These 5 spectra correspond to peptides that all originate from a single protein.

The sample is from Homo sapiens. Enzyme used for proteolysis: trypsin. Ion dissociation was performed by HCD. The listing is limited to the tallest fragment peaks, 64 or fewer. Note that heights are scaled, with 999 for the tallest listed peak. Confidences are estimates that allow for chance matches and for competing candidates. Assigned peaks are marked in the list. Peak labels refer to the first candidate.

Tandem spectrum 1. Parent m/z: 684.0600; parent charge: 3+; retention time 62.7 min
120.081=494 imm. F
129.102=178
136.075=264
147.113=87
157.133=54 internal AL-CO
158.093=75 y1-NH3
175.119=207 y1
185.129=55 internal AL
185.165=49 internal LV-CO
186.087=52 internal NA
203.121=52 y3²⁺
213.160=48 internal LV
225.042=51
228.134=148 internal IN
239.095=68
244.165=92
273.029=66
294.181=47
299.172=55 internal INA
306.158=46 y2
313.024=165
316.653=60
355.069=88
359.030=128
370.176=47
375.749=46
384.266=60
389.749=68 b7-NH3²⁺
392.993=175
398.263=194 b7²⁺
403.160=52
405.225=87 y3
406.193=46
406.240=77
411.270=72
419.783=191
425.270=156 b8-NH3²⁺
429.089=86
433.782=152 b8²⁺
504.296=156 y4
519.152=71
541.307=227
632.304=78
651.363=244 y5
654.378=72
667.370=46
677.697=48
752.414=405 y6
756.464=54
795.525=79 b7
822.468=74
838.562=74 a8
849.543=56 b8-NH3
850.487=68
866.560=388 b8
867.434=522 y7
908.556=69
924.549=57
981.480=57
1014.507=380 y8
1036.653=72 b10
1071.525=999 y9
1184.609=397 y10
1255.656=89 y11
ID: RKLVINAALGFDTFVVMR (prob. 98%)

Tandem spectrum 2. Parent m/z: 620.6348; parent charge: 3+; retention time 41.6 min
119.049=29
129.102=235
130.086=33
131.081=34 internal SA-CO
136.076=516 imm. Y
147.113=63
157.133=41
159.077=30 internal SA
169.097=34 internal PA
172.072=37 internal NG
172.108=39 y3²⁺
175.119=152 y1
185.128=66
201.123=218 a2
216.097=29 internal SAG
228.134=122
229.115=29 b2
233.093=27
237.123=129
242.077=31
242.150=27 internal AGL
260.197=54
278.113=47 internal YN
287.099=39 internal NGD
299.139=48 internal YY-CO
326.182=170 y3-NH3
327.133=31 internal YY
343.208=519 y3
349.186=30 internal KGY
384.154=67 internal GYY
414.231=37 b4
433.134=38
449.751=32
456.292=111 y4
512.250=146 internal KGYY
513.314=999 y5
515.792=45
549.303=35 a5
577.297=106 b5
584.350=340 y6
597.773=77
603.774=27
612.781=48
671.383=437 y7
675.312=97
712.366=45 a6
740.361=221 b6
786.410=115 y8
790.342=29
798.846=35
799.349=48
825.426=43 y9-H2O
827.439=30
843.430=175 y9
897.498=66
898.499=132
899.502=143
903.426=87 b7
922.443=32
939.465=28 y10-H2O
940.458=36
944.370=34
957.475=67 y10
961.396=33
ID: DIKGYYYNGDSAGLPAR (prob. 99%)

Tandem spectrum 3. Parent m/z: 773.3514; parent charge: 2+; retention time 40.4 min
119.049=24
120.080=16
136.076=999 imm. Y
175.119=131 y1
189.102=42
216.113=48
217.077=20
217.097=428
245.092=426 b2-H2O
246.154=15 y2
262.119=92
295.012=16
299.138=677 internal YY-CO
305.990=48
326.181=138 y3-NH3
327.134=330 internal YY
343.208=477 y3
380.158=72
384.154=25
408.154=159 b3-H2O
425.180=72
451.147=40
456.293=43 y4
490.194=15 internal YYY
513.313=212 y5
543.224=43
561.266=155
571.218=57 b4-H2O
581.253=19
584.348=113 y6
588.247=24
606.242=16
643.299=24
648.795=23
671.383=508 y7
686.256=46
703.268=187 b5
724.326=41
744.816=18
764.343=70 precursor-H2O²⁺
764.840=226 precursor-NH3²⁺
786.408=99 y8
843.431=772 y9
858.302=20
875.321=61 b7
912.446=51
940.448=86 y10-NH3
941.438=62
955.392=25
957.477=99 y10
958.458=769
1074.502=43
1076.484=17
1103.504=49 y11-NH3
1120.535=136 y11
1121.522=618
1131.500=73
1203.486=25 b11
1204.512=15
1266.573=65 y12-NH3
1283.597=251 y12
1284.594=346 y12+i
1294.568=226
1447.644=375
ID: [Acetyl]-GYYYNGDSAGLPAR (prob. 99%)

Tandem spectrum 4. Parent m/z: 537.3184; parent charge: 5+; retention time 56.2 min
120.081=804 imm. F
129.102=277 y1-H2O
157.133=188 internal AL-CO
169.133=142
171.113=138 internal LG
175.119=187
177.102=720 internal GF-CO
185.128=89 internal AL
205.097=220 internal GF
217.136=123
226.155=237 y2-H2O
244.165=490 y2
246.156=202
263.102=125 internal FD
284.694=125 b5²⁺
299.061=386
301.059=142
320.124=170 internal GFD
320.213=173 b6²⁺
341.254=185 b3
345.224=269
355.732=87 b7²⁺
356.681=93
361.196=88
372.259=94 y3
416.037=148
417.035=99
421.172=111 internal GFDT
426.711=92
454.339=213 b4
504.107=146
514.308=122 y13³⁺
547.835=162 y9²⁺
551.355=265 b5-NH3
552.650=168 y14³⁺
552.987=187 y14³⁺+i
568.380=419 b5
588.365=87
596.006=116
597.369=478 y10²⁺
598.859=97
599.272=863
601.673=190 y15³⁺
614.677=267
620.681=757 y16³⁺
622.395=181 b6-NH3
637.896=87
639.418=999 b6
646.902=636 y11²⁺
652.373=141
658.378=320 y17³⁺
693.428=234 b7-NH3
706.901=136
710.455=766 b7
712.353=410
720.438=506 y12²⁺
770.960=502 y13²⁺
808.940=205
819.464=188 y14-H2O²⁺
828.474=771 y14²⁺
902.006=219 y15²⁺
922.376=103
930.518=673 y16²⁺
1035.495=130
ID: KLVINAALGFDTFVVMRHGLKKPK (prob. 99%)

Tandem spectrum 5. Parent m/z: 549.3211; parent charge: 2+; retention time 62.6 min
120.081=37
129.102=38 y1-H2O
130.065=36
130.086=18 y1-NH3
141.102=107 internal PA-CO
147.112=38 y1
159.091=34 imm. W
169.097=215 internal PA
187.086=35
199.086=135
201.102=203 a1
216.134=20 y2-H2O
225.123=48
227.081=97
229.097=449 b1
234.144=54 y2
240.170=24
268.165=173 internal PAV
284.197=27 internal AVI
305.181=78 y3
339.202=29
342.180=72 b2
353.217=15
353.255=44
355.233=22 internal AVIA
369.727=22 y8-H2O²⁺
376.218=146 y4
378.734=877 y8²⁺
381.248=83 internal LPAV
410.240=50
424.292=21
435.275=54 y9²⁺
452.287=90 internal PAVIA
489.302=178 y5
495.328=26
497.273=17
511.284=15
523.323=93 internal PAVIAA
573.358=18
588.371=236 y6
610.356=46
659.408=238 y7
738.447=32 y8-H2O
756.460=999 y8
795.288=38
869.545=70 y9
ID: [Acetyl]-WLPAVIAASK (prob. 99%)

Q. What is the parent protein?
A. Ubiquitin-like modifier-activating enzyme ATG7 (ATG7, O95352).

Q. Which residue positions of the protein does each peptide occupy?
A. DIKGYYYNGDSAGLPAR (46-62), GYYYNGDSAGLPAR (49-62), WLPAVIAASK (482-491), RKLVINAALGFDTFVVMR (492-509), KLVINAALGFDTFVVMRHGLKKPK (493-516).

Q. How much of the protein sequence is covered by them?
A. 52/703 residues (7%).